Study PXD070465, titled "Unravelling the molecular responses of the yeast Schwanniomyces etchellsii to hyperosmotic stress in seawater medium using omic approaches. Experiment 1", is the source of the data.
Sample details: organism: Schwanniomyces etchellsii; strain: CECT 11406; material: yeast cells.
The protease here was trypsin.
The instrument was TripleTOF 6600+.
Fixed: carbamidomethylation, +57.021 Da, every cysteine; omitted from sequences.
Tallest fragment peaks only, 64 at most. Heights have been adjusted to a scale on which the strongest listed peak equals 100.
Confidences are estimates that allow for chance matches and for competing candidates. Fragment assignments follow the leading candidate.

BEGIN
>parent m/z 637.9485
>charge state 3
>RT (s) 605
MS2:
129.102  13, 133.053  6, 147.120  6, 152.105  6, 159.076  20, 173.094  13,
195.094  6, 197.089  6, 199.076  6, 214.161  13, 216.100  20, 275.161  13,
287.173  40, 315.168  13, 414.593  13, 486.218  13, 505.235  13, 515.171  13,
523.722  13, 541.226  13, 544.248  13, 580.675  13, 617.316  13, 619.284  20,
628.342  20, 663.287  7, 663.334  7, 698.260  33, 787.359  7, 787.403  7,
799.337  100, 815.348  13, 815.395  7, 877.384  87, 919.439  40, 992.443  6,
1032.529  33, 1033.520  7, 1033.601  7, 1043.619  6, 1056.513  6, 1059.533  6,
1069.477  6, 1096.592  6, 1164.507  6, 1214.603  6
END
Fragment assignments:
* 698.260 = y6
* 799.337 = y13++
* 877.384 = y15++
* 159.076 = b2
* 216.100 = b3
* 315.168 = b4
* 1214.603 = b11
* 129.102 = y1-H2O
* 287.173 = a4
Putative IDs: {"SAGVWENDKQVCSCSGK": "fairly confident, 90%"}
PTMs: only the fixed ones
Calculated mass: 1910.8251 Da
Mass error: -0.7 ppm
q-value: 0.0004
Stretches of unproven order: S1-A2, W5-V11, C12-K17